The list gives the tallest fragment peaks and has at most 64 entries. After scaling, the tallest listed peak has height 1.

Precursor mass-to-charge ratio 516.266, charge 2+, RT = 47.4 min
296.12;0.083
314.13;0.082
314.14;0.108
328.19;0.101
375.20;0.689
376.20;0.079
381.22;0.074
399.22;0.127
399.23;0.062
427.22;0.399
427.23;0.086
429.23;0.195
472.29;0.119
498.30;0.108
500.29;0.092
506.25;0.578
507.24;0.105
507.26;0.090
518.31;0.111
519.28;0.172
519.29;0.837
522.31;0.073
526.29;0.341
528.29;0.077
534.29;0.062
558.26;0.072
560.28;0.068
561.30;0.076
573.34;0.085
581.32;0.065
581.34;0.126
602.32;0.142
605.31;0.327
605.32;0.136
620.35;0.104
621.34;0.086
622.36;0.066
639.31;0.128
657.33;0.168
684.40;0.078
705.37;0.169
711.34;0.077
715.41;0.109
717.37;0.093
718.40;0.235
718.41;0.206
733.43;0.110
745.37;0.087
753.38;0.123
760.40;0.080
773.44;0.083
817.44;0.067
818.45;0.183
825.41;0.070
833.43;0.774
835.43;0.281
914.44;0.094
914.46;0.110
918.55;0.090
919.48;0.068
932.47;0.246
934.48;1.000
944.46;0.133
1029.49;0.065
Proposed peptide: PTDLVMPMK [confident]
PTMs: none
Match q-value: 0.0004
Termini: one end was not made by the enzyme
Peak assignments:
  375.20 y3
  506.25 y4
  605.31 y5
  718.40 y6
  833.43 y7
  934.48 y8
  314.13 b3
  427.22 b4
  526.29 b5
  657.33 b6
  296.12 b3-18
  639.31 b6-18
  399.22 a4
  507.26 prec-18^2
  328.19 internal DLV
  429.23 internal TDLV

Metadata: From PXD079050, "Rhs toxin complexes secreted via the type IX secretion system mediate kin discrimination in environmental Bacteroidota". Derived from Chryseobacterium nematophagum. Recorded for this sample: material: culture supernatant (secreted proteins); time: overnight culture; extract: TCA precipitation. Cleaved with trypsin. Mass spectrometer: timsTOF HT.